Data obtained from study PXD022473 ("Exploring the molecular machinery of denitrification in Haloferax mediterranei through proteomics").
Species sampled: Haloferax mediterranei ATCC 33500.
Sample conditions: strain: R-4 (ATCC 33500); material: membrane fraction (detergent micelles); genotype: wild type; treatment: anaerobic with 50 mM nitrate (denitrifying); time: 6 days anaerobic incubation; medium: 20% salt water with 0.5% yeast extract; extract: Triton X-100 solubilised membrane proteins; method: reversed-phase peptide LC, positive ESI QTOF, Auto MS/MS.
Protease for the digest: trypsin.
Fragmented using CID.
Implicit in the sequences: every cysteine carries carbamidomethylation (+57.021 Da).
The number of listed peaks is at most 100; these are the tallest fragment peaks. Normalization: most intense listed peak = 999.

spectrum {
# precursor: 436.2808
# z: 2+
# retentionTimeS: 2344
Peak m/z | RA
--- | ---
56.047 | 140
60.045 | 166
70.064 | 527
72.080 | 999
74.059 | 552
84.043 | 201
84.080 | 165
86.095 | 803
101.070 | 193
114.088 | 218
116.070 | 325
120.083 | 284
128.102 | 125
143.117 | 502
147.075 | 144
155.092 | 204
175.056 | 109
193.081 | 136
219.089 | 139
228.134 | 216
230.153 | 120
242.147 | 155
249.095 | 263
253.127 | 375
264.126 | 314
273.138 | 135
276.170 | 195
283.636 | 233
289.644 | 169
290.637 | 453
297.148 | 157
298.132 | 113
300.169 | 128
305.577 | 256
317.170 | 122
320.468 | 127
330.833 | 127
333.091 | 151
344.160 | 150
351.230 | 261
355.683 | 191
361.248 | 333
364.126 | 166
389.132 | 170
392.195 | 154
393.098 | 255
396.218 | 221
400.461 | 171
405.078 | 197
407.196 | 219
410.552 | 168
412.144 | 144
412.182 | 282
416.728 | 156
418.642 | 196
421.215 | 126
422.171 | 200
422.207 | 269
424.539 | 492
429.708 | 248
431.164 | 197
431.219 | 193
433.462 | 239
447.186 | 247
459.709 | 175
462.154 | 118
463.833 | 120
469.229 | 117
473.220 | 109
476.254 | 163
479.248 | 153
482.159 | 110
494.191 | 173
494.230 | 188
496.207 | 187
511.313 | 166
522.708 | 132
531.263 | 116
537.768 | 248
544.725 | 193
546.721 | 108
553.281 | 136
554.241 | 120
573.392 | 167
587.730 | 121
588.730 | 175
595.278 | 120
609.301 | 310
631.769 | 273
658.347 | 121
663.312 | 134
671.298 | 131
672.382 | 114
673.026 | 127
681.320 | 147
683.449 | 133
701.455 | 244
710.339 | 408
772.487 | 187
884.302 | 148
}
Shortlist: {"VAQIVLTK": "medium"}
Precursor neutral mass: 870.547 Da
Peak labels:
V immonium: 72.080
T immonium: 74.059
Q-NH3 immonium: 84.043
K-NH3 immonium: 84.080
L/I immonium: 86.095
Q immonium: 101.070
a2: 143.117
y2-H2O: 230.153
y6++: 351.230
y3: 361.248
y5: 573.392
y6-H2O: 683.449
y6: 701.455
y7: 772.487